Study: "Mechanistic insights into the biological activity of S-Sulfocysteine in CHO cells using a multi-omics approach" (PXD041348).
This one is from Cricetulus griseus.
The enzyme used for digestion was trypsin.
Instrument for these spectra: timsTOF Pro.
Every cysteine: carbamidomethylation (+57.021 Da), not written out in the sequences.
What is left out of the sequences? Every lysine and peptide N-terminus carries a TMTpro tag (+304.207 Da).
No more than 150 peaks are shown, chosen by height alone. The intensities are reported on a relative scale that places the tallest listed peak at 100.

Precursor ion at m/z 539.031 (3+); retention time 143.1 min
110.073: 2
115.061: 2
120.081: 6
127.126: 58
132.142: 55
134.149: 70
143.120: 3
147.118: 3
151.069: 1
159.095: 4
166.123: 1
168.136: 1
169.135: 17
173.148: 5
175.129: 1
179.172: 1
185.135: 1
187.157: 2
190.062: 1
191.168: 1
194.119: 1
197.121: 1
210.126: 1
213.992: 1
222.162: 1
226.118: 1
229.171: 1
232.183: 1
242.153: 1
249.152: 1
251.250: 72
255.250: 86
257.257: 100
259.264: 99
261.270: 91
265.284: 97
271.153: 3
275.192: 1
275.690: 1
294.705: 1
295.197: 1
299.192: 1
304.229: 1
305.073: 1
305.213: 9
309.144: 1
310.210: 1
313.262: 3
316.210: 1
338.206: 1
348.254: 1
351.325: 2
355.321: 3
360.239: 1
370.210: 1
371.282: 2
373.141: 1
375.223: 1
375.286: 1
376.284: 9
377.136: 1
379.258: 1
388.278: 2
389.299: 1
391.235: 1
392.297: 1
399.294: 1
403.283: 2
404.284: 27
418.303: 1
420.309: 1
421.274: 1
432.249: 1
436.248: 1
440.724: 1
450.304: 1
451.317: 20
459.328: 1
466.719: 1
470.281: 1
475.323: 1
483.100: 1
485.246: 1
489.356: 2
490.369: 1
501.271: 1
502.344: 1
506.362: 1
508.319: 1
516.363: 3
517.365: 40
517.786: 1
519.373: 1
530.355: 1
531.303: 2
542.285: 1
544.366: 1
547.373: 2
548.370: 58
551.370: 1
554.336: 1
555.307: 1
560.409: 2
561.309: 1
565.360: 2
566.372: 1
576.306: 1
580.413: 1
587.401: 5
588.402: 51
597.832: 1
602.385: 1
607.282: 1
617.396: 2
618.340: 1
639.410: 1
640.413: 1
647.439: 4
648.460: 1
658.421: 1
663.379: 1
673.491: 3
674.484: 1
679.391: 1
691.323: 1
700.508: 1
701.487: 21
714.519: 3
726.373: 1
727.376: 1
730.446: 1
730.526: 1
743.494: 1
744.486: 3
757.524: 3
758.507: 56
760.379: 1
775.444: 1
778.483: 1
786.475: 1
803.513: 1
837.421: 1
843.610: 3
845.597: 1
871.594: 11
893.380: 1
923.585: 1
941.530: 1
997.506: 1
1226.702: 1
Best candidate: VIALGLPVPK
Probability correct: 99%
PTMs: only the fixed ones
Formula: C65[13C]14H137N13[15N]4O17
Matched intensity: 41%
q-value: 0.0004
Precursor neutral mass: 1614.071 Da
Order not fixed by the main ion series: none
Identified fragments: {"134.15": "reporter", "127.13": "reporter", "548.37": "y2", "758.51": "b5", "132.14": "reporter", "588.40": "b3", "517.37": "b2", "404.28": "b1", "701.49": "b4", "451.32": "y1", "871.59": "b6", "376.28": "a1", "305.21": "intact tag", "647.44": "y3", "673.49": "a4", "744.49": "y4", "560.41": "a3", "310.21": "LPV internal"}